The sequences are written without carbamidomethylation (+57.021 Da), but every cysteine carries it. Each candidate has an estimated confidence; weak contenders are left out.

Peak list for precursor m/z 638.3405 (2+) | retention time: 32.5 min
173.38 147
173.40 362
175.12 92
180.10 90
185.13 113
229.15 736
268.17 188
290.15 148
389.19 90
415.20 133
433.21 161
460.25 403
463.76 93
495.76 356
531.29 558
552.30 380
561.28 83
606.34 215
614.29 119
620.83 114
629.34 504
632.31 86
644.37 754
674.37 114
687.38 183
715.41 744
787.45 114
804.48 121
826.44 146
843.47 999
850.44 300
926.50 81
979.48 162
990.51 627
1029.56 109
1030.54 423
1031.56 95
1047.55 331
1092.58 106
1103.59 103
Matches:
  ATLM(ox)QALAGIDR, near certain, 99%
Mods: oxidation on M4
Elemental formula: C53H94N16O18S
Calculated mass: 1274.6653 Da
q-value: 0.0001
Protein: Uncharacterized protein (FEAC_12810, A0A0D8FV17)
Protein positions: 191-202
Taxon: Ferrimicrobium acidiphilum
Precursor neutral mass: 1274.666 Da
Order not shown by the fragments: A1-T2, G9-I10
Annotated peaks: 175.12 is y1, 290.15 is y2, 460.25 is y4, 531.29 is y5, 644.37 is y6, 715.41 is y7, 843.47 is y8, 990.51 is y9, 495.76 is y9²⁺, 1103.59 is y10, 552.30 is y10²⁺, 433.21 is b4, 561.28 is b5, 632.31 is b6, 826.44 is y8-NH3, 926.50 is y9-CH4SO, 463.76 is y9-CH4SO²⁺, 268.17 is b3-H2O, 415.20 is b4-H2O, 614.29 is b6-H2O, 606.34 is prec-CH4SO²⁺, 629.34 is prec-H2O²⁺, 389.19 is internal LM(ox)Q
Another precursor seems to contribute: ALLEYGVNELR, charge 2, m/z 638.85; its peaks: 185.13 is b2, 687.38 is y6, 850.44 is y7, 979.48 is y8, 1092.58 is y9

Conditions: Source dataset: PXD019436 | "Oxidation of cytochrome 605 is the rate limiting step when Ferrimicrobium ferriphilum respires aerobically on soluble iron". The sample material stems from Ferrimicrobium acidiphilum DSM 19497. Experimental condition: run type: fraction series; strain: DSM 19497; material: cells; fraction: basic reverse phase fraction 09. Peptides were produced with trypsin as the protease. Acquisition details: instrument Orbitrap Fusion, fragmentation HCD.